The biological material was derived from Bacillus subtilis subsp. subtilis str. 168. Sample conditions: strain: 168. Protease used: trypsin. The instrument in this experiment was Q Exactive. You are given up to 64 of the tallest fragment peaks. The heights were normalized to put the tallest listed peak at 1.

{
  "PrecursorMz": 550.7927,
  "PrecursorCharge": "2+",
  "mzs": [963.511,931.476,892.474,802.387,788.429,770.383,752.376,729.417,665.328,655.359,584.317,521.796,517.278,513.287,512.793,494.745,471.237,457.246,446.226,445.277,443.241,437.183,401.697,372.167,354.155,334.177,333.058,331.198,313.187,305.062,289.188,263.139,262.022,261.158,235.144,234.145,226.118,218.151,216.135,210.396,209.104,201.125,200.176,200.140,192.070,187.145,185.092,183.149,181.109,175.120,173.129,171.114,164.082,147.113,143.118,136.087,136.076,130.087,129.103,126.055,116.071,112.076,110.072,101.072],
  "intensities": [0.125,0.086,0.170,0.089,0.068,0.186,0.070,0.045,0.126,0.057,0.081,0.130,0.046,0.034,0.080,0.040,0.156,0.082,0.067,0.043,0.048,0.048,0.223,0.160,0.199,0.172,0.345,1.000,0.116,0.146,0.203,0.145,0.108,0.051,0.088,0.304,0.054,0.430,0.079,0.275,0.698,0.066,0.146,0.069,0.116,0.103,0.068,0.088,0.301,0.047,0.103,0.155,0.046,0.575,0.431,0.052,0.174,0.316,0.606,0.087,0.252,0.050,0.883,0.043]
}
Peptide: HAYVLADPSK
Assignment confidence: 99%
Chemical formula: C50H77N13O15 | Calculated mass: 1099.5662 Da | Explained intensity: 60% | Protein: Uncharacterized HTH-type transcriptional regulator FruR (fruR, O31713) | Protein positions: 201-210 | Organism: Bacillus subtilis
Annotated peaks: 110.072 (imm(H)), 129.103 (y1-H2O), 130.087 (y1-NH3), 136.076 (imm(Y)), 147.113 (y1), 181.109 (a2), 185.092 (PS internal), 209.104 (b2), 216.135 (y2-H2O), 234.145 (y2), 235.144 (YV-CO internal), 263.139 (YV internal), 313.187 (y3-H2O), 331.198 (y3), 334.177 (AYV internal), 354.155 (b3-H2O), 372.167 (b3), 443.241 (a4), 446.226 (y4), 471.237 (b4), 584.317 (b5), 655.359 (b6), 729.417 (y7), 752.376 (b7-H2O), 770.383 (b7), 892.474 (y8), 963.511 (y9)